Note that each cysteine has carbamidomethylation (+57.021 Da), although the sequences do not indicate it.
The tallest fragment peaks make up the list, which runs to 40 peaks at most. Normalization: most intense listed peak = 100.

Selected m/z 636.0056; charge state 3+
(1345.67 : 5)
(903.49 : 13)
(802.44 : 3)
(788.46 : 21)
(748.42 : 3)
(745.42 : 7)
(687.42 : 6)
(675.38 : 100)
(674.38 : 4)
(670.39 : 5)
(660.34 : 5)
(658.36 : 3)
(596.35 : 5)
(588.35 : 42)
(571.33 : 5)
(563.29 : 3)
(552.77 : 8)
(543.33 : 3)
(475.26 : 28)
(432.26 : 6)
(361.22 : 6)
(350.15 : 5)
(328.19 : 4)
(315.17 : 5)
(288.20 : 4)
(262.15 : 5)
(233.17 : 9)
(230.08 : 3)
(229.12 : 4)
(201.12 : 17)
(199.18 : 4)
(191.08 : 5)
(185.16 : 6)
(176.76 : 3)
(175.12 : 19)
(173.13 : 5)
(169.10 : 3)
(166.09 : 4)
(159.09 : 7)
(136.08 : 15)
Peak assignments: 173.13 internal LS-CO; 175.12 y1; 201.12 internal LS; 229.12 internal DL; 230.08 internal ND; 233.17 a2; 262.15 y2; 315.17 internal SLN; 361.22 y3; 432.26 b3; 475.26 y4; 571.33 b5-NH3; 588.35 b5; 670.39 b6-NH3; 675.38 y6; 687.42 b6; 788.46 y7; 802.44 b7; 903.49 y8
Top candidate: FIK[+43.0058]GVVDSNDLSLNVSR (tentative) / [+43.0058]-FIKGVVDSNDLSLNVSR (doubtful)
The peaks do not settle the modification site.
Protein: Chaperone protein HtpG (htpG, Q9I3C5) | Protein positions: 326-342 | Species: Pseudomonas aeruginosa

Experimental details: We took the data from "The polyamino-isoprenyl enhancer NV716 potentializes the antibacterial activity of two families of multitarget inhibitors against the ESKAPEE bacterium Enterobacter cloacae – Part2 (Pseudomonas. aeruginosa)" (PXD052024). The analysed material came from Pseudomonas aeruginosa BWHPSA046. Sample conditions: strain: PAO1; material: total cell lysate; extract: streptavidin enrichment of desthiobiotin-clicked proteins. The peptides come from proteins digested with trypsin. Instrument: Q Exactive Plus. These are deconvoluted peaks, so an ion of higher charge, the precursor included, can appear at its 1+ m/z.